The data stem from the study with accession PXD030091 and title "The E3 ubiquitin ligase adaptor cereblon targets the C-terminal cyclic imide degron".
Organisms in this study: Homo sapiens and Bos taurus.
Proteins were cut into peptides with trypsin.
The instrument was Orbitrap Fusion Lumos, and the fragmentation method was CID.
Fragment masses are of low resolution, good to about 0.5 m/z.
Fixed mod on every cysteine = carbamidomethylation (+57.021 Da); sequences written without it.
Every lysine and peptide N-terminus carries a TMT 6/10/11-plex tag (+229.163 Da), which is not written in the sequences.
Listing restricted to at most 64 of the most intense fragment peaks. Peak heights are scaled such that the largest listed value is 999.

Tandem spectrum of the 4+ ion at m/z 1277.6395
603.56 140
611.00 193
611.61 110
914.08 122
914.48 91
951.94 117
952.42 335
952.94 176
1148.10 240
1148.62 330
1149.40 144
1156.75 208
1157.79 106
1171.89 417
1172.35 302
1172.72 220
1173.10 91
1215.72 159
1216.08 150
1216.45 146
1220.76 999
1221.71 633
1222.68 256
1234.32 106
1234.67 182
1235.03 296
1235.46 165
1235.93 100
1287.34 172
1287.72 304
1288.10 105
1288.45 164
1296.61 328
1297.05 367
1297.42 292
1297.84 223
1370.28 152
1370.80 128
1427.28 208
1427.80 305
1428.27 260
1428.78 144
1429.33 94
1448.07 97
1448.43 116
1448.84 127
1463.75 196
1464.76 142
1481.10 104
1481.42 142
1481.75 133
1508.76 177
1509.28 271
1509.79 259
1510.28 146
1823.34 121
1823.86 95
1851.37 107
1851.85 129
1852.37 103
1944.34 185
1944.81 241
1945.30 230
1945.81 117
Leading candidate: ITIFEKEN[+0.9840]FIGRQWEICDDYPSLQAMGWPNNEVGSM[+15.9949]K [20%] / ITIFEKENFIGRQWEICDDYPSLQAMGWPNNEVGSM[+15.9949]K at M+1 [15%] / ITIFEKENFIGRQ[+0.9840]WEICDDYPSLQAMGWPNNEVGSM[+15.9949]K [15%] / ITIFEKENFIGRQWEICDDYPSLQ[+0.9840]AMGWPNNEVGSM[+15.9949]K [5%] / something unlisted [45%]
Precursor neutral mass: 5106.529 Da
Marked peaks, assuming the first: 1220.76 y9; 1221.71 y9 isotope; 1171.89 b25+++; 1297.05 b28+++; 952.42 b19+++; 1148.62 b24+++; 1427.80 b19++; 1509.28 b20++; 1944.81 b28++; 1463.75 y11; 611.00 y9++; 1215.72 b26+++; 1370.28 b18++ or y22-H2O++; 1464.76 y11 isotope; 1851.85 b27++; 914.08 b18+++; 1823.34 b26++